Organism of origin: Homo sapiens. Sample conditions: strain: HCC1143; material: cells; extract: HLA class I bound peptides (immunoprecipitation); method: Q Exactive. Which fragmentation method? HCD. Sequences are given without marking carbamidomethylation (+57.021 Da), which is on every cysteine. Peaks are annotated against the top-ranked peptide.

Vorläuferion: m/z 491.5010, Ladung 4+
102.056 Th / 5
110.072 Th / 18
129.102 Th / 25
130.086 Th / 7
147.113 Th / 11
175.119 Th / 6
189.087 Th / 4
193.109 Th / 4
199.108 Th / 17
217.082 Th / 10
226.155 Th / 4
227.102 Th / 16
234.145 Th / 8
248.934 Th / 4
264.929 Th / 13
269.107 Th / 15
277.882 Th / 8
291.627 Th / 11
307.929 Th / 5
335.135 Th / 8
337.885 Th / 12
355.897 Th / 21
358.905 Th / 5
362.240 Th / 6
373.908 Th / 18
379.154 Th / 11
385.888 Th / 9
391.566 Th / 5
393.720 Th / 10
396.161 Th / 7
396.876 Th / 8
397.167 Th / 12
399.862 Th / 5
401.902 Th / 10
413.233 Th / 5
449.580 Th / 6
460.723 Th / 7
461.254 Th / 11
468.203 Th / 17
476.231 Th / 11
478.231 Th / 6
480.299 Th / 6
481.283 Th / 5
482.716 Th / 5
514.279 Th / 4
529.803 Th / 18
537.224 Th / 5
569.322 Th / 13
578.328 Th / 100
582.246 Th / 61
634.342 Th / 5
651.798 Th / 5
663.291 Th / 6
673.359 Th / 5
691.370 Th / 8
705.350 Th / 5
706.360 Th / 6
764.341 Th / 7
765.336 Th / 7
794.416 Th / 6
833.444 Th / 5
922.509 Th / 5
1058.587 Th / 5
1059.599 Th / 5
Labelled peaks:
ion	m/z
y1 +K	147.113
y2 +S	234.145
y3 +K	362.240
y6 +NND	705.350
y7 +K	833.444
y9 +PK	1058.587
y9++	529.803
y10++ +P	578.328
y10+++	385.888
y12++ +PE	691.370
y12+++	461.254
b2 +HM	269.107
b3 +Q	397.167
b4 +A	468.203
b5 +N	582.246
b5++	291.627
y1-H2O	129.102
y1-NH3	130.086
y10-H2O++	569.322
y11-NH3++	634.342
b3-H2O	379.154
b7-NH3++	396.161
internal PE-CO	199.108
internal PK	226.155
internal PE	227.102
immonium E	102.056
immonium H	110.072
y9 M+1	1059.599
Peptide call: HMQANPEPPKKNNDKSK (prob. 0.99)
Elemental formula: C82H135N27O27S
Theoretical neutral mass: 1961.9741 Da
Matched intensity: 62%
From protein: Ras suppressor protein 1 (RSU1, Q15404)
Location: 249-265
Precursor neutral mass: 1961.975 Da
Residues whose order the peaks leave open: H1-M2, P6-E7, P9-K10, N12-D14